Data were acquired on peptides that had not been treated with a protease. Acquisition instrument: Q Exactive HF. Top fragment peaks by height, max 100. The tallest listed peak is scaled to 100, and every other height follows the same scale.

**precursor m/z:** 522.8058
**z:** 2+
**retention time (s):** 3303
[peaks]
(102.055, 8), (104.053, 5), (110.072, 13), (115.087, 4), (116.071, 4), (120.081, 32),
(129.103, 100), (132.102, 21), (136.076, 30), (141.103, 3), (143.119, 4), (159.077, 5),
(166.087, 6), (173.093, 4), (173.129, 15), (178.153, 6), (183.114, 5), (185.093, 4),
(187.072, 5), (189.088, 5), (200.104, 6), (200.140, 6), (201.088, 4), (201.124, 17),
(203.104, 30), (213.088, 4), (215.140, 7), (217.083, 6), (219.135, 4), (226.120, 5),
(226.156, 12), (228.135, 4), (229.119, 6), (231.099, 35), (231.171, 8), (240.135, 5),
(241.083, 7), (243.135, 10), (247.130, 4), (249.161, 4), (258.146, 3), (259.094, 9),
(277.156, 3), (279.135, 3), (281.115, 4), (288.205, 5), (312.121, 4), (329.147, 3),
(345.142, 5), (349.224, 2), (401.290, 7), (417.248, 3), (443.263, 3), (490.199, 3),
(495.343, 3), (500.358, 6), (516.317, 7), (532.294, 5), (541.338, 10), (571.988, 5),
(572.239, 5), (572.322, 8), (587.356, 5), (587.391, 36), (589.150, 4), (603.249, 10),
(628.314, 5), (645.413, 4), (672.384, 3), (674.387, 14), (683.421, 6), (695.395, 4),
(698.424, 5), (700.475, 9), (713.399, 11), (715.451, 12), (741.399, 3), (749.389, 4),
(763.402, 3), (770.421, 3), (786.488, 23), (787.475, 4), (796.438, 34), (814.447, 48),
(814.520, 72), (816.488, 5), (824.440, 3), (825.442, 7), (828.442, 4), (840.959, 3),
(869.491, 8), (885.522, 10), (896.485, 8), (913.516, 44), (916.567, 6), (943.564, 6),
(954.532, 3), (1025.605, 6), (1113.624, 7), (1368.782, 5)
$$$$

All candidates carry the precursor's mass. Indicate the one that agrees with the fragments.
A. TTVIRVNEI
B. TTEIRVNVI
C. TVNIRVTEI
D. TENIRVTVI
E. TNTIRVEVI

D. Matched ions (b and y): 4 for A, 6 for B, 5 for C, 11 for D and 5 for E.

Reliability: 0.99
Ion assignments: 102.055 (immonium E) | 132.102 (y1) | 203.104 (a2) | 213.088 (b2-H2O) | 231.099 (b2) | 231.171 (y2) | 345.142 (b3) | 587.391 (y5) | 700.475 (y6) | 713.399 (b6) | 796.438 (b7-H2O) | 814.447 (b7) | 814.520 (y7) | 885.522 (a8) | 896.485 (b8-NH3) | 913.516 (b8) | 943.564 (y8)